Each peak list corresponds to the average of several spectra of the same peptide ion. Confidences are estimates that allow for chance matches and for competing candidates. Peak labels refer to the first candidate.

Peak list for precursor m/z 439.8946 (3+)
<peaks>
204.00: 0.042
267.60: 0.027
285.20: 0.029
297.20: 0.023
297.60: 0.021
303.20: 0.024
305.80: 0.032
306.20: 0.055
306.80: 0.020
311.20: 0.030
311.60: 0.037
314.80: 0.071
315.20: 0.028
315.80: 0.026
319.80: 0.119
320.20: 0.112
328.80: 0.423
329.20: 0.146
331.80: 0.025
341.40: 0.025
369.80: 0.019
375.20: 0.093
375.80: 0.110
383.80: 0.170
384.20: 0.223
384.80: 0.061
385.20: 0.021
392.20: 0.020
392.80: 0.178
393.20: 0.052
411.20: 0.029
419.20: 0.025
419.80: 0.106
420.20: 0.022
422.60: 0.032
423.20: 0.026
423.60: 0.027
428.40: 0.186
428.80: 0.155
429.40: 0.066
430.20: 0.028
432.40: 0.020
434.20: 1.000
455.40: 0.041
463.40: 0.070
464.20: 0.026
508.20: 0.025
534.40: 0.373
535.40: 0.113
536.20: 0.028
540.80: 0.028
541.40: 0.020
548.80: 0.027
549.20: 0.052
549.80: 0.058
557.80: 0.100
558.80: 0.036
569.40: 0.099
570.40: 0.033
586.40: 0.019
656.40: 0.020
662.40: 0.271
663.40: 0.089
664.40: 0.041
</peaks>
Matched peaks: 434.20: precursor-H2O+++, 328.80: b6++, 534.40: y5+, 662.40: y6+, 428.40: b8++, 392.80: b7++, 383.80: b7-H2O++, 319.80: b6-H2O++, 535.40: y5+ 13C, 557.80: b10++, 569.40: b5+, 375.20: y7++, 663.40: y6+ 13C, 463.40: y4+, 455.40: b4+, 570.40: b5+ 13C, 464.20: y4+ 13C, 341.40: b3+, 303.20: y3+, 656.40: b6+
Best hit: RALNNSQAC[Carbamidomethyl]VGK
Confidence in the match: 0.99
Close rivals: nothing close
PTMs: carbamidomethylation on C9
Molecular formula: C52H92N20O18S
Monoisotopic mass: 1316.6619 Da
Matched intensity: 62%
Order taken from the database: R1-L3, G11-K12

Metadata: Sample organism: Danio rerio. The spectra were recorded with CID fragmentation. Low-resolution MS/MS; allow 0.5 m/z on fragment masses.